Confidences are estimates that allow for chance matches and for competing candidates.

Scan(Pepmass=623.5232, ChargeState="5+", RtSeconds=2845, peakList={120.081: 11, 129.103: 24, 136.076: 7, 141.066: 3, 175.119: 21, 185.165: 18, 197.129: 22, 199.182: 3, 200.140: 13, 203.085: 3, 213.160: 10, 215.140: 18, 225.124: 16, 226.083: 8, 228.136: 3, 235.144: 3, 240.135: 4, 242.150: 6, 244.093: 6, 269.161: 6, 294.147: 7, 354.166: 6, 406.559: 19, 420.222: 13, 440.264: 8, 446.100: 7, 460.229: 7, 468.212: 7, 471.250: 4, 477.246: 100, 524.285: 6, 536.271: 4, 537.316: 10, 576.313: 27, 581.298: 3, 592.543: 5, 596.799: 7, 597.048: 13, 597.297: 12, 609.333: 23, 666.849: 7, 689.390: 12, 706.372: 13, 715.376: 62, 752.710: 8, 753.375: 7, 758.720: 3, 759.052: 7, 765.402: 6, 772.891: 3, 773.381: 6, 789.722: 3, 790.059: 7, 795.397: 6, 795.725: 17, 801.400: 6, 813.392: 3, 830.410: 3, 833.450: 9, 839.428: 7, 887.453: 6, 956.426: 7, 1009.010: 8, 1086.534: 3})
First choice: ELENIIQETEKELDPDGLKKESERDR (good, 90%)
Mods: none
Precursor mass error: +8.7 ppm
Bonds covered: 9 of 25
Protein's organism: Homo sapiens
Ions assigned: 477.246 [y12^3]; 715.376 [y12^2]; 609.333 [y10^2]; 175.119 [y1]; 406.559 [y10^3]; 215.140 [a2]; 225.124 [b2-18]; 706.372 [y12-18^2]; 200.140 [internal NI-28]; 226.083 [internal EN-18]; 759.052 [y19^3 iso1]; 666.849 [y11^2]; 460.229 [y7^2]; 468.212 [b4-18]; 801.400 [y20^3]; 242.150 [internal IQ]; 244.093 [internal EN]; 354.166 [b3-18]; 524.285 [y8^2]; 772.891 [y13^2]; 228.136 [internal NI]; 581.298 [b5-18]; 758.720 [y19^3]

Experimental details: The origin of the sample is Homo sapiens. Enzyme: trypsin. Fragmented by HCD.